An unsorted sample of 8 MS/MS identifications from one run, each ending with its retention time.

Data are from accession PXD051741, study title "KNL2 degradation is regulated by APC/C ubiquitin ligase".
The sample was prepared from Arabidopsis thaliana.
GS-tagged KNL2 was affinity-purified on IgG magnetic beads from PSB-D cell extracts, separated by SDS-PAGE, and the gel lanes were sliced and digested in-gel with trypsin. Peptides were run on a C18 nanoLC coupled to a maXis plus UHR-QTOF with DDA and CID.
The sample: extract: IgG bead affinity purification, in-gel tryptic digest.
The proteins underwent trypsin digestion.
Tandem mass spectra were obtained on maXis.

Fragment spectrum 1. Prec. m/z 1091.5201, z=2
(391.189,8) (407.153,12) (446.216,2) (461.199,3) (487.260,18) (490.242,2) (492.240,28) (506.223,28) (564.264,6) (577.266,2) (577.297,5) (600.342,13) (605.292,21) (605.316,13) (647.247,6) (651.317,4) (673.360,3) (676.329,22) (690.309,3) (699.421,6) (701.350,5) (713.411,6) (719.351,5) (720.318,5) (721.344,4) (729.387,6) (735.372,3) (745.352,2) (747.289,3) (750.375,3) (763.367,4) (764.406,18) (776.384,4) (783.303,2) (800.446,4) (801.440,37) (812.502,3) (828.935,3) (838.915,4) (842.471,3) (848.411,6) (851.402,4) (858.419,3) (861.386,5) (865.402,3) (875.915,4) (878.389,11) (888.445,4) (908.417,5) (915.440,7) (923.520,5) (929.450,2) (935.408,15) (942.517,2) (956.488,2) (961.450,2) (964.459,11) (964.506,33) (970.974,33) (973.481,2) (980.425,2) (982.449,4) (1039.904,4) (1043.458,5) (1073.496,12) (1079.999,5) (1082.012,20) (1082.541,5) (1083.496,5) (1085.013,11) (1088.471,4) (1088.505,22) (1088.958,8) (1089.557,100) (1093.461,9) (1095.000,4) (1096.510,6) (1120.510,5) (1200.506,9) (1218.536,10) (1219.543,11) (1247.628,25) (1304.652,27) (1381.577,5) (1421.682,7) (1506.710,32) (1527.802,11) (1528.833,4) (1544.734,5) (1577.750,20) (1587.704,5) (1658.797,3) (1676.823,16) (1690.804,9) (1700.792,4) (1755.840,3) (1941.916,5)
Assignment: DGYAVVASDGPGEYPVITESR
Assignment confidence: high, 99%
Lower-ranked matches: nothing close
Ions assigned: 391.189 [y3 +ESR] | 492.240 [y4 +T] | 605.316 [y5 +I] | 801.440 [y7 +PV] | 964.506 [y8 +Y] | 1247.628 [y11 +PGE] | 1304.652 [y12 +G] | 1506.710 [y14 +SD] | 1577.750 [y15 +A] | 1676.823 [y16 +V] | 838.915 [y16^2] | 888.445 [y17^2 +V] | 407.153 [b4] | 506.223 [b5 +V] | 605.292 [b6 +V] | 676.329 [b7 +A] | 763.367 [b8 +S] | 878.389 [b9 +D] | 935.408 [b10 +G] | 1218.536 [b13 +PGE] | 1381.577 [b14 +Y] | 1690.804 [b17 +PVI] | 701.350 [y13-H2O^2] | 1658.797 [y16-H2O] | 915.440 [y18-NH3^2] | 745.352 [b8-H2O] | 1200.506 [b13-H2O] | 577.297 [a6] | 735.372 [a8] | 1219.543 [b13+i]
RT: 53.7 min

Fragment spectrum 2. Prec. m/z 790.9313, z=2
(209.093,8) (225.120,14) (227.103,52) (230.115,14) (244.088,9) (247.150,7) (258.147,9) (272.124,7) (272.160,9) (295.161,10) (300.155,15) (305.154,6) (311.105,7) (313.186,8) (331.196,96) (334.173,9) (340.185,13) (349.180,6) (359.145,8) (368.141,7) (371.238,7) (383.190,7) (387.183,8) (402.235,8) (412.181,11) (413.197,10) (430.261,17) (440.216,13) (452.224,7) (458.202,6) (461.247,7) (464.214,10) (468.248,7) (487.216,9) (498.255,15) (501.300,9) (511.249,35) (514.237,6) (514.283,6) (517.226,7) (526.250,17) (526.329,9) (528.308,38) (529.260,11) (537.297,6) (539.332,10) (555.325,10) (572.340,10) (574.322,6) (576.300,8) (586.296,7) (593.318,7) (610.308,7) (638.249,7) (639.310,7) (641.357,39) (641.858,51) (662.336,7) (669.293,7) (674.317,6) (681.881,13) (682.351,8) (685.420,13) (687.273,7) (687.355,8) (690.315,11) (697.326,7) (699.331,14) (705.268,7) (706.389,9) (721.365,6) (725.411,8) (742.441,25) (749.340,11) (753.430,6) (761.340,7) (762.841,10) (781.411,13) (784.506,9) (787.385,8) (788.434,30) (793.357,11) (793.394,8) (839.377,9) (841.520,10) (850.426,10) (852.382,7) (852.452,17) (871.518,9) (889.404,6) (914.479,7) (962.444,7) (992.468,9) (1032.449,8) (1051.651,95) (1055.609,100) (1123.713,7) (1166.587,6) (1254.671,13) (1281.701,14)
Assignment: LGEPEPSSVLAAVPSK
Assignment confidence: high, 99%
Lower-ranked matches: nothing close
Ions assigned: 331.196 [y3 +PSK] | 430.261 [y4 +V] | 501.300 [y5 +A] | 572.340 [y6 +A] | 685.420 [y7 +L] | 871.518 [y9 +SV] | 1055.609 [y11 +PS] | 528.308 [y11^2] | 1281.701 [y13 +PE] | 641.357 [y13^2] | 300.155 [b3 +LGE] | 526.250 [b5 +PE] | 313.186 [y3-H2O] | 272.160 [a3] | 498.255 [a5] | 272.124 [PSS internal] | 641.858 [y13^2+i]
RT: 45.6 min

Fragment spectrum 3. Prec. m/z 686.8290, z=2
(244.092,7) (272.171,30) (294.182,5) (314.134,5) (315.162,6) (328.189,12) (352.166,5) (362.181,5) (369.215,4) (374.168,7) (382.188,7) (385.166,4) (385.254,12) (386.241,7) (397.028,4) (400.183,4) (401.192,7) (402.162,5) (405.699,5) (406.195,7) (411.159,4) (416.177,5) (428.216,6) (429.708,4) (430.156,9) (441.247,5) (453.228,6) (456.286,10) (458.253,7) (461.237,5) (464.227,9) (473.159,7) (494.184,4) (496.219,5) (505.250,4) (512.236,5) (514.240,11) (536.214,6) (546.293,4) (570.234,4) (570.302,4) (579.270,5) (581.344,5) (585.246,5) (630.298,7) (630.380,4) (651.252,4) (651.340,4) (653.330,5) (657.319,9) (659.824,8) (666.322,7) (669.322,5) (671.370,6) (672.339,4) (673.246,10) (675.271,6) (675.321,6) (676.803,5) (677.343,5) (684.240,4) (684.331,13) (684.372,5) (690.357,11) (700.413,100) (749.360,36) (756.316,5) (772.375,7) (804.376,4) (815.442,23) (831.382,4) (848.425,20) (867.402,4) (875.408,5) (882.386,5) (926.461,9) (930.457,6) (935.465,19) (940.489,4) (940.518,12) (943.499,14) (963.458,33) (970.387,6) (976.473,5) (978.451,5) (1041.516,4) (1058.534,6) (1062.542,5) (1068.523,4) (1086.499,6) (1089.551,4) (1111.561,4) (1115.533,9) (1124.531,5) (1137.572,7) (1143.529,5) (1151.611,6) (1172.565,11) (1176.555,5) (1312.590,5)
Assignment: AENDQDPFAIPR
Assignment confidence: high, 99%
Lower-ranked matches: nothing close
Ions assigned: 272.171 [y2 +PR] | 385.254 [y3 +I] | 456.286 [y4 +A] | 700.413 [y6 +PF] | 815.442 [y7 +D] | 943.499 [y8 +Q] | 1058.534 [y9 +D] | 1172.565 [y10 +N] | 430.156 [b4] | 673.246 [b6 +QD] | 926.461 [y8-NH3] | 970.387 [b9-H2O] | 402.162 [a4] | 473.159 [NDQD internal]
RT: 42.8 min

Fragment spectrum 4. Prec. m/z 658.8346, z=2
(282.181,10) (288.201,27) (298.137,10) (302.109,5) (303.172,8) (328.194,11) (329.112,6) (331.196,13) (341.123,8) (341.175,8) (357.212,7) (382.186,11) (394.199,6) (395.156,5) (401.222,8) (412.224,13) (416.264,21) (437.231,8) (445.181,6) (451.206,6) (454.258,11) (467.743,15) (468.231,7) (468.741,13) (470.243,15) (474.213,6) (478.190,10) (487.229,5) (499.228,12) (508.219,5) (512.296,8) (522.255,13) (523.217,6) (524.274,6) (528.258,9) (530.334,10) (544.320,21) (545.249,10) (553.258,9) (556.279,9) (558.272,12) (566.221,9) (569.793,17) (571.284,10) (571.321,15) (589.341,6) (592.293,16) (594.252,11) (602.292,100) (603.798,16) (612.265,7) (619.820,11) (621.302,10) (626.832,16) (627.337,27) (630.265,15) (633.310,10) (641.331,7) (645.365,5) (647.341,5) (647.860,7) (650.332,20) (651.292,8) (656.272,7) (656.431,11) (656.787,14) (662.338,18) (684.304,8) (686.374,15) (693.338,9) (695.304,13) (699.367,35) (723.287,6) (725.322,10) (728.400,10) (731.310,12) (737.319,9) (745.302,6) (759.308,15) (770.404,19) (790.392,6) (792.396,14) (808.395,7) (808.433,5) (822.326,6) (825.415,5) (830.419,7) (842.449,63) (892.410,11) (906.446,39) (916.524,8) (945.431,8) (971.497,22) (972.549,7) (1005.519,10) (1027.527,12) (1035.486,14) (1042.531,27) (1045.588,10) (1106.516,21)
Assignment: LPAENM[Oxidation]TQQIR
Assignment confidence: high, 99%
Lower-ranked matches: nothing close
Ions assigned: 288.201 [y2 +IR] | 416.264 [y3 +Q] | 544.320 [y4 +Q] | 645.365 [y5 +T] | 792.396 [y6 +M[Oxidation]] | 906.446 [y7 +N] | 1035.486 [y8 +E] | 1106.516 [y9 +A] | 602.292 [y10^2 +P] | 282.181 [b3 +LPA] | 728.400 [y6-CH4SO] | 842.449 [y7-CH4SO] | 1042.531 [y9-CH4SO] | 545.249 [y9-NH3^2] | 626.832 [precursor-CH4SO^2] | 298.137 [PAE internal]
RT: 22.4 min

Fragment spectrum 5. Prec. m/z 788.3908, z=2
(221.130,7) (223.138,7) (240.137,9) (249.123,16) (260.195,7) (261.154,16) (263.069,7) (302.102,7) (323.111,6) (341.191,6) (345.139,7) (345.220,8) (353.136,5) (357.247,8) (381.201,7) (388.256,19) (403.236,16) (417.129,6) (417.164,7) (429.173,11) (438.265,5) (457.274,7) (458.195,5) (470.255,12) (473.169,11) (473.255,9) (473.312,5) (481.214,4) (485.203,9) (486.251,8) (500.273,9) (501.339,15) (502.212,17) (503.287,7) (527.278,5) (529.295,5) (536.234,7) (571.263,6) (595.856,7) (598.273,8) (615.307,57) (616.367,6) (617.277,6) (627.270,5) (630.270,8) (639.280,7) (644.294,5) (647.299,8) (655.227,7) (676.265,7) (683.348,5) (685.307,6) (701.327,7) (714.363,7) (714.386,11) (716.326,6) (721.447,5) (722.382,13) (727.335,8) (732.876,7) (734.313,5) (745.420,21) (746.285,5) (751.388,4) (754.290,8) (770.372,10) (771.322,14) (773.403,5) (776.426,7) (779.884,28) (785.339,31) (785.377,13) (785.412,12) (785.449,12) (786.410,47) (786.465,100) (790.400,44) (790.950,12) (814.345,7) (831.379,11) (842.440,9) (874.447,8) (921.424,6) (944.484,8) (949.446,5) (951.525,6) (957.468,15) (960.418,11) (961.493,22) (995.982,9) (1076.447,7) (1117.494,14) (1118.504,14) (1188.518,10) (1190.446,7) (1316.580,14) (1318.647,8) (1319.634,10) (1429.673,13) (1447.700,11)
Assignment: KEEDLSEEDLQLK
Assignment confidence: high, 99%
Lower-ranked matches: nothing close
Ions assigned: 260.195 [y2 +LK] | 388.256 [y3 +Q] | 501.339 [y4 +L] | 616.367 [y5 +D] | 745.420 [y6 +E] | 874.447 [y7 +E] | 961.493 [y8 +S] | 1318.647 [y11 +EDL] | 1447.700 [y12 +E] | 502.212 [b4] | 615.307 [b5 +L] | 831.379 [b7 +SE] | 960.418 [b8 +E] | 1188.518 [b10 +DL] | 1316.580 [b11 +Q] | 1429.673 [b12 +L] | 240.137 [b2-H2O] | 598.273 [b5-NH3] | 685.307 [b6-NH3] | 814.345 [b7-NH3] | 779.884 [precursor-NH3^2]
RT: 33.4 min

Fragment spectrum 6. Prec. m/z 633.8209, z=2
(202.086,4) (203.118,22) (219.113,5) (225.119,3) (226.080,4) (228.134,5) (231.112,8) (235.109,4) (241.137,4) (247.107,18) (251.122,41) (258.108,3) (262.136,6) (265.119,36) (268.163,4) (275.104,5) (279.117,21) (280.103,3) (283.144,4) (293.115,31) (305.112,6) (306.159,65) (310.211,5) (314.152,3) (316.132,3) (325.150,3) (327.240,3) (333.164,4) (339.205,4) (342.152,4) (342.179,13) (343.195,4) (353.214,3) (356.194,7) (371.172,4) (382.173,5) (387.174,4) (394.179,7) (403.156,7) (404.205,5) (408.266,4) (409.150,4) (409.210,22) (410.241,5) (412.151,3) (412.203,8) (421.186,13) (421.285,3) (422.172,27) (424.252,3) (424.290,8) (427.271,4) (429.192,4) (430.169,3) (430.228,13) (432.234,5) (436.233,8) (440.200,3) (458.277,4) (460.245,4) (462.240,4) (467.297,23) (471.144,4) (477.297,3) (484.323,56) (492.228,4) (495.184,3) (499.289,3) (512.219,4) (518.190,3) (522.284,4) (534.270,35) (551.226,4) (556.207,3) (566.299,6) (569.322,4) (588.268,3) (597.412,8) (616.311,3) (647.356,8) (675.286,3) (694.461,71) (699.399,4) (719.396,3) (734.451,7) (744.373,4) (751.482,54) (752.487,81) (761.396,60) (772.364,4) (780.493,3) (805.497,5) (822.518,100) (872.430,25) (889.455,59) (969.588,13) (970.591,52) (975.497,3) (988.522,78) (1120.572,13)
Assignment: FMVQNIIDMR
Assignment confidence: high, 99%
Lower-ranked matches: nothing close
Ions assigned: 306.159 [y2 +MR] | 421.186 [y3 +D] | 534.270 [y4 +I] | 647.356 [y5 +I] | 761.396 [y6 +N] | 889.455 [y7 +Q] | 988.522 [y8 +V] | 279.117 [b2 +FM] | 744.373 [y6-NH3] | 872.430 [y7-NH3] | 251.122 [a2] | 342.179 [VQN internal] | 356.194 [QNI internal]
RT: 54.1 min

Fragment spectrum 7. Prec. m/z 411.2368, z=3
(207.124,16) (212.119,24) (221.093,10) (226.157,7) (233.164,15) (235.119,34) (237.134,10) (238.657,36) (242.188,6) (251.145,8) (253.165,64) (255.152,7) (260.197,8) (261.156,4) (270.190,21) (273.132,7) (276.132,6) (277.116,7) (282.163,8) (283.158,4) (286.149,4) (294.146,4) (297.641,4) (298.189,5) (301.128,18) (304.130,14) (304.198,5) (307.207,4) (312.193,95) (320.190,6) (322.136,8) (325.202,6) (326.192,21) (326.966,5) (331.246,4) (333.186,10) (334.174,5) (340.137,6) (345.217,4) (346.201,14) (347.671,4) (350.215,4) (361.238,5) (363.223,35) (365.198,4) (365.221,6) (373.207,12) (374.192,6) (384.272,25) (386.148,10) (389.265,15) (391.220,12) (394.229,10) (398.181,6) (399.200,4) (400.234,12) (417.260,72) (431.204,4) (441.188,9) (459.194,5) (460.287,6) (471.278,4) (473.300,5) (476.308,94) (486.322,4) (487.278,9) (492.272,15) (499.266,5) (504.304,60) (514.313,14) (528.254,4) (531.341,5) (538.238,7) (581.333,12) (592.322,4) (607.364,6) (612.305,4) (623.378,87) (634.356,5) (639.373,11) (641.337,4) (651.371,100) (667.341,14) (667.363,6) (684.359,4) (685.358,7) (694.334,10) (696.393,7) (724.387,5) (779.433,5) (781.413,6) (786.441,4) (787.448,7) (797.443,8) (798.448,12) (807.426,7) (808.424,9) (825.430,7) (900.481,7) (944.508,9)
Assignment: FLRPHYGTLK
Assignment confidence: high, 98%
Lower-ranked matches: nothing close
Ions assigned: 260.197 [y2 +LK] | 361.238 [y3 +T] | 581.333 [y5 +YG] | 261.156 [b2 +FL] | 417.260 [b3 +R] | 514.313 [b4 +P] | 651.371 [b5 +H] | 326.192 [b5^2] | 242.188 [y2-H2O] | 282.163 [y5-H2O^2] | 797.443 [y7-H2O] | 400.234 [b3-NH3] | 634.356 [b5-NH3] | 233.164 [a2] | 389.265 [a3] | 486.322 [a4] | 623.378 [a5] | 391.220 [RPH internal] | 398.181 [PHY internal] | 504.304 [LRPH internal]
RT: 20.9 min

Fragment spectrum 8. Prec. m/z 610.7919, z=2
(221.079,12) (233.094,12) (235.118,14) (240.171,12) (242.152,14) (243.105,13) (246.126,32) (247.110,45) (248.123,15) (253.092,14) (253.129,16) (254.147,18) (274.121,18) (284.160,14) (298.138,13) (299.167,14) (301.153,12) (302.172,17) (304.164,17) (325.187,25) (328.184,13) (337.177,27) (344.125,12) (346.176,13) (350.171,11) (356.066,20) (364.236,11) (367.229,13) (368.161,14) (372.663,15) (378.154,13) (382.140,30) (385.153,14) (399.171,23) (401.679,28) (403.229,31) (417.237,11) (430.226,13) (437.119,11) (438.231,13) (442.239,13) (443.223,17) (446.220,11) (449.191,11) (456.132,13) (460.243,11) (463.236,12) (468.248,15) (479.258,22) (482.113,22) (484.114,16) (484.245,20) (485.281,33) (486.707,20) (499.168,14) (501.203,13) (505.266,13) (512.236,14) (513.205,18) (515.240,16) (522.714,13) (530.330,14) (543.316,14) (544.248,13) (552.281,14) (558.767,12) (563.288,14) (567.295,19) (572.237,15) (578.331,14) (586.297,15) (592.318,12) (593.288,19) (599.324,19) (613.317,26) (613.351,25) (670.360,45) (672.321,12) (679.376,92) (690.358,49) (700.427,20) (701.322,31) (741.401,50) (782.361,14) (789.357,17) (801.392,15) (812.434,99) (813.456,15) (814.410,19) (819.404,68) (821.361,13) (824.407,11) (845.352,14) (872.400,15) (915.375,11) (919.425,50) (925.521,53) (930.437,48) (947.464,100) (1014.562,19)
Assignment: C[Carbamidomethyl]LQEC[Carbamidomethyl]LELR
Assignment confidence: fairly high, 95%
Lower-ranked matches: nothing close
Ions assigned: 530.330 [y4] | 690.358 [y5 +C[Carbamidomethyl]] | 819.404 [y6 +E] | 947.464 [y7 +Q] | 274.121 [b2 +C[Carbamidomethyl]L] | 801.392 [y6-H2O] | 930.437 [y7-NH3] | 385.153 [b3-NH3] | 915.375 [b7-H2O] | 246.126 [a2]
RT: 37.1 min